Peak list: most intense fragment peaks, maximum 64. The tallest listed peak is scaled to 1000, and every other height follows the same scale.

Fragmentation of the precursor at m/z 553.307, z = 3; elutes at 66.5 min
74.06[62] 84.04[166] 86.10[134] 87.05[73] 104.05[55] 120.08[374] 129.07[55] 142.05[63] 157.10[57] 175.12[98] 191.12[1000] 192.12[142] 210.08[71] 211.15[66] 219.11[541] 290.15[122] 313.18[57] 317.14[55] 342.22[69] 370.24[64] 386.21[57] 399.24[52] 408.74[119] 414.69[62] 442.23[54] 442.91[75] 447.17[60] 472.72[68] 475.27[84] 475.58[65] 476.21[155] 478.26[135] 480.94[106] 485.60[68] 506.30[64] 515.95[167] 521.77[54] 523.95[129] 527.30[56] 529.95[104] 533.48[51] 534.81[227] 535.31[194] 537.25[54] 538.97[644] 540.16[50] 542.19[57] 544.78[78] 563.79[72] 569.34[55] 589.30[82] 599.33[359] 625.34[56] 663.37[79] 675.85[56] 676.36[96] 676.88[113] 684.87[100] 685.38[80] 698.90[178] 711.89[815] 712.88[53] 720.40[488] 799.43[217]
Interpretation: AFAK[+43.0058]ELRPLIGEDR [probable, 90%]
Calculated mass: 1656.8948 Da | Share of listed intensity explained: 56% | Neutral mass: 1656.899 Da
What each peak is: 175.12 y(1) +R | 476.21 y(4) +GED | 589.30 y(5) +I | 799.43 y(7) +PL | 478.26 y(8)++ +R | 534.81 y(9)++ +L | 599.33 y(10)++ +E | 720.40 y(12)++ +AK[+43.0058] | 219.11 b(2) +AF | 290.15 b(3) +A | 535.31 b(9)++ | 684.87 b(12)++ +IGE | 711.89 y(12)-NH3++ | 676.36 b(12)-NH3++ | 191.12 a(2) | 211.15 int PL | 399.24 int ELR | 86.10 immonium L/I | 120.08 immonium F

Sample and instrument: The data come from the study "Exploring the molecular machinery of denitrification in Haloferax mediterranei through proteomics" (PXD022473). Sample: Haloferax mediterranei ATCC 33500. The study characterises the membrane proteome of the haloarchaeon Haloferax mediterranei grown anaerobically with nitrate (denitrifying conditions). Membranes were solubilised with Triton X-100 into micelles, which were enriched for denitrification enzymes by two anion-exchange chromatography steps, and the crude extract and eluates were analysed by LC-MS/MS. Conditions of this sample: strain: R-4 (ATCC 33500); material: membrane fraction (detergent micelles); genotype: wild type; treatment: anaerobic with 50 mM nitrate (denitrifying); time: 6 days anaerobic incubation; medium: 20% salt water with 0.5% yeast extract; extract: Triton X-100 solubilised membrane proteins; method: reversed-phase peptide LC, positive ESI QTOF, Auto MS/MS. Proteolysis was carried out with trypsin. Precursors were fragmented using CID.